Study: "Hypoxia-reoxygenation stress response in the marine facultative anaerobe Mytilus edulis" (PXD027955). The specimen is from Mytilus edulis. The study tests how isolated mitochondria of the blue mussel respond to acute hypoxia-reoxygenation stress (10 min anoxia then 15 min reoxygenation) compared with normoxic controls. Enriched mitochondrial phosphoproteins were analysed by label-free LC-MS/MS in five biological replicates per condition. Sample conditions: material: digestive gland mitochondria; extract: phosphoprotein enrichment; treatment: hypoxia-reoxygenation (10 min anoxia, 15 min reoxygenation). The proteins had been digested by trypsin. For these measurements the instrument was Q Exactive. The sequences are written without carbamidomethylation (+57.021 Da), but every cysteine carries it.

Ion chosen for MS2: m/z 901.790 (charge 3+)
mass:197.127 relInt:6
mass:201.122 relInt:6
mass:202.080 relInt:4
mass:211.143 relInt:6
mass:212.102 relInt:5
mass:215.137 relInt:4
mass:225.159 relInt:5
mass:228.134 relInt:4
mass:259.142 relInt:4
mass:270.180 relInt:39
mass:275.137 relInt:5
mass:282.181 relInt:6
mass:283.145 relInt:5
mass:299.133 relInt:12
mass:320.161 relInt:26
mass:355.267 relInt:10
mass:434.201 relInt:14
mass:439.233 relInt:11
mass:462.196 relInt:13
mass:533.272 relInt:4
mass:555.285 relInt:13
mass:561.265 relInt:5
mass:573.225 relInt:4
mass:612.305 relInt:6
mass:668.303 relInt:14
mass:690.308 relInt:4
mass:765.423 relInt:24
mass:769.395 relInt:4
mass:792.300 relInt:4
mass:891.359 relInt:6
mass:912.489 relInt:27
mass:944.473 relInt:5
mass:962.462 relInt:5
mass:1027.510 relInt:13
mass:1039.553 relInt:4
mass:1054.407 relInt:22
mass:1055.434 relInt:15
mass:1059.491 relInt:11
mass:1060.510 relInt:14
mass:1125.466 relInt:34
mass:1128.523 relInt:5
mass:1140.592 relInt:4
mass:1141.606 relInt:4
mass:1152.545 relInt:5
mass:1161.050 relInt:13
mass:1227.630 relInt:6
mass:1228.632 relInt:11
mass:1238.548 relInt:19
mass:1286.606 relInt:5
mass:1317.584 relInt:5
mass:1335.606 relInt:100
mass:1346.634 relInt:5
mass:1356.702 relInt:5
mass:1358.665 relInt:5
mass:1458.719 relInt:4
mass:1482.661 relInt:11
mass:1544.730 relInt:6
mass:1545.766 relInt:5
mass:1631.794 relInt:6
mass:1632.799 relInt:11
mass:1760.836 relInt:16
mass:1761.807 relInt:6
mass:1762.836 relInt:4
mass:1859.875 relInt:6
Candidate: VGLIPSNYVESSTESIDFPLHEAAK
Certainty: 99%
PTMs: none | Molecular formula: C121H187N29O41 | Calculated mass: 2702.3439 Da | Bonds covered: 13 of 24 | Species: Mytilus edulis | Precursor neutral mass: 2702.348 Da
Peaks accounted for: 201.122 is y2-NH3; 270.180 is b3; 299.133 is PSN internal; 462.196 is PSNY internal; 555.285 is y5; 561.265 is PSNYV internal; 690.308 is PSNYVE internal; 765.423 is y7; 912.489 is y8; 1027.510 is y9; 1060.510 is y19-NH3++; 1140.592 is y10; 1141.606 is b11-H2O; 1152.545 is y21-NH3++; 1161.050 is y21++; 1227.630 is y11; 1228.632 is b12-H2O; 1356.702 is y12; 1458.719 is b14-H2O; 1544.730 is y14; 1545.766 is b15-H2O; 1631.794 is y15; 1632.799 is y15 iso1; 1760.836 is y16; 1859.875 is y17